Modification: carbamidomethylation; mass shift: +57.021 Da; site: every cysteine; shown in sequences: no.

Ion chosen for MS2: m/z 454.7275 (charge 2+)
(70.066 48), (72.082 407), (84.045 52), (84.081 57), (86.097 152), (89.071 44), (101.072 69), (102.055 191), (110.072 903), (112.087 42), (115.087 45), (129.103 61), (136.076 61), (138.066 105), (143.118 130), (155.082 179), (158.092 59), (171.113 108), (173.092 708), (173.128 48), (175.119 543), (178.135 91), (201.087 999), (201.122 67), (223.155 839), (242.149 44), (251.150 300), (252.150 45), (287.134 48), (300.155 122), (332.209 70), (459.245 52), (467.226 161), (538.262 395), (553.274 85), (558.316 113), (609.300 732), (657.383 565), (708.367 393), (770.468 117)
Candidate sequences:
- AEVAAYER (0.99)
Calculated monoisotopic mass: 907.4399 Da
Intensity explained: 56%
Backbone bonds with an ion: 5 of 7
Protein match: Dehydrogenase (FRAAL2449, Q0RMZ8)
Residues: 266-273
Precursor neutral mass: 907.440 Da
Order not shown by the fragments: A1-E2, Y6-E7
Identified fragments: [(175.119, "y1"), (467.226, "y3"), (538.262, "y4"), (609.300, "y5"), (708.367, "y6"), (201.087, "b2"), (300.155, "b3"), (158.092, "y1-NH3"), (287.134, "y2-NH3"), (173.092, "a2"), (143.118, "internal-VA-CO"), (171.113, "internal-VA"), (242.149, "internal-VAA"), (72.082, "immonium V"), (84.045, "immonium E-H2O"), (102.055, "immonium E"), (112.087, "immonium R-NH3"), (136.076, "immonium Y")]

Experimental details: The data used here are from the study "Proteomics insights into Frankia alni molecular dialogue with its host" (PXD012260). In terms of species, the sample is from Frankia alni ACN14a. Sample details: strain: ACN14a. Digestion of the proteins employed trypsin. Tandem mass spectra were obtained on Q Exactive.